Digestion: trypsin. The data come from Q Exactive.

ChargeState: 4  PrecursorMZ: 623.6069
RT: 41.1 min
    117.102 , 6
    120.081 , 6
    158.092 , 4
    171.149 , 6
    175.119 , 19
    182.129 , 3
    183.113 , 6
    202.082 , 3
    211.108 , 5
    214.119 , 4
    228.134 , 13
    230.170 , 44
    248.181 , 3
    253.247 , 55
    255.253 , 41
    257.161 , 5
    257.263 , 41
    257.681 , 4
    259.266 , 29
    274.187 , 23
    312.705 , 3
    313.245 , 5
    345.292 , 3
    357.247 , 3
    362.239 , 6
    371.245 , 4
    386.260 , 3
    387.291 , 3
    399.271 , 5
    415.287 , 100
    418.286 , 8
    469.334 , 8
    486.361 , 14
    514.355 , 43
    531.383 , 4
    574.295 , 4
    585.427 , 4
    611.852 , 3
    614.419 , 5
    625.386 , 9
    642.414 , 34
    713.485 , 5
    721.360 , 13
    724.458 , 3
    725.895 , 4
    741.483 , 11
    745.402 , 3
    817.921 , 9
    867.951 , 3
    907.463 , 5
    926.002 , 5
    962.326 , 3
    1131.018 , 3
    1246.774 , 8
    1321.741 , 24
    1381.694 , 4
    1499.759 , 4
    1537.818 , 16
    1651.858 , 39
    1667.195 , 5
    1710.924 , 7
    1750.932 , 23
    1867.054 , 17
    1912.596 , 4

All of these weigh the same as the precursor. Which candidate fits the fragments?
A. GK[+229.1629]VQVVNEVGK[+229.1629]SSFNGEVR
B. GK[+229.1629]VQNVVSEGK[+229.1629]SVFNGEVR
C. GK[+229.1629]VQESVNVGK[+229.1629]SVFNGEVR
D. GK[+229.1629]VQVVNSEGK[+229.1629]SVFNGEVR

(D)
b and y ions with a match: 13 for A, 12 for B, 10 for C and 16 for D.

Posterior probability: 0.99
Peaks accounted for:
* 175.119 = y1
* 274.187 = y2
* 574.295 = y5
* 721.360 = y6
* 907.463 = y8
* 1321.741 = y10
* 725.895 = y11^2
* 1537.818 = y12
* 1651.858 = y13
* 1750.932 = y14
* 415.287 = b2
* 514.355 = b3
* 257.681 = b3^2
* 642.414 = b4
* 741.483 = b5
* 371.245 = b5^2
* 158.092 = y1-17
* 257.161 = y2-17
* 817.921 = y13-17^2
* 625.386 = b4-17
* 312.705 = b4-18^2
* 724.458 = b5-17
* 362.239 = b5-18^2
* 387.291 = a2
* 486.361 = a3
* 614.419 = a4
* 713.485 = a5
* 202.082 = internal-NS
* 214.119 = internal-VN
* 228.134 = internal-VQ
* 120.081 = immonium F
* 230.170 = cleaved tag